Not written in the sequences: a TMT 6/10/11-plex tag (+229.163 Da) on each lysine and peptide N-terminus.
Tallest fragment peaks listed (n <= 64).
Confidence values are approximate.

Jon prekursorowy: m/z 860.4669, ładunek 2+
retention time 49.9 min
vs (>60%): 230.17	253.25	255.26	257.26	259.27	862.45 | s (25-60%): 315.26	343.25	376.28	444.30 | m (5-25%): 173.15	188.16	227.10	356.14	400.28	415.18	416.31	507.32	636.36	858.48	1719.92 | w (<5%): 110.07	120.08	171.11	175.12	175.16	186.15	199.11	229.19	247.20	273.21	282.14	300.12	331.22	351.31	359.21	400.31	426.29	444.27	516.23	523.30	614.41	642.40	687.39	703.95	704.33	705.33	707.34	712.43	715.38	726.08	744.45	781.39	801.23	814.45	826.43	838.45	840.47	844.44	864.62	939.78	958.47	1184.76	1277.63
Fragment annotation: 376.28 is y1 +K | 507.32 is y2 +M | 636.36 is y3 +E | 862.45 is y5 +PE | 343.25 is b1 +L | 444.30 is b2 +T | 642.40 is b4 +PT | 858.48 is b6 +TD | 844.44 is y5-H2O | 426.29 is b2-H2O | 840.47 is b6-H2O | 315.26 is a1 | 416.31 is a2 | 614.41 is a4 | 1719.92 is parent | 356.14 is internal-PEE | 415.18 is internal-PTTD | 230.17 is cleaved tag
Matches:
1) LTPTTDPEEMK	very strong
Molecular formula: C69[13C]8H128N14[15N]2O25S
Precursor mass error: +1.5 ppm
Intensity explained: 48%
Backbone bonds with an ion: 7 of 10
Measured neutral mass: 1718.919 Da

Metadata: The analysed material came from Lathyrus oleraceus subsp. oleraceus. Experimental condition: material: seed protein isolate. Digestion of the proteins employed trypsin. Instrument of acquisition: Q Exactive.